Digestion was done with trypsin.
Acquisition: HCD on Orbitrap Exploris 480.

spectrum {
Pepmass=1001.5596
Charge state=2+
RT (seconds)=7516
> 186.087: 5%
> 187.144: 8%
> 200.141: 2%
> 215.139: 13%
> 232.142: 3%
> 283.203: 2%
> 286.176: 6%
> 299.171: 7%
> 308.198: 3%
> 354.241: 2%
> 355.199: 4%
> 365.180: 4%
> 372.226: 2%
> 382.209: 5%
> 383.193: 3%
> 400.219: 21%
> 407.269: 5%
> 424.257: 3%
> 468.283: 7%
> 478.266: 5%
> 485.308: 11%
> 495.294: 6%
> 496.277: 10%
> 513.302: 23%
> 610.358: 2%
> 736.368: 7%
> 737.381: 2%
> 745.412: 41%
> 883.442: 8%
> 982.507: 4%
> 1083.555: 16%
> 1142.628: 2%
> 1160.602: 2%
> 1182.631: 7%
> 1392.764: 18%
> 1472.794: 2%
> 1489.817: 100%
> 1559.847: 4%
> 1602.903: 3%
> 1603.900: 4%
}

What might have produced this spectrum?
TLANLPPLVTVFGGSGFVGR (prob. 99%)

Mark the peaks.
{"186.087": "int AN", "187.144": "a2+", "215.139": "b2+", "232.142": "y2+", "286.176": "b3+", "299.171": "int LAN", "308.198": "int LPP", "372.226": "a4+", "382.209": "b4-H2O+", "383.193": "b4-NH3+", "400.219": "b4+", "485.308": "a5+", "495.294": "b5-H2O+", "496.277": "b5-NH3+", "513.302": "b5+", "610.358": "b6+", "736.368": "y8+", "745.412": "y15++", "883.442": "y9+", "982.507": "y10+", "1083.555": "y11+", "1182.631": "y12+", "1392.764": "y14+", "1472.794": "y15-NH3+", "1489.817": "y15+", "1602.903": "y16+", "1603.900": "y16+ iso1"}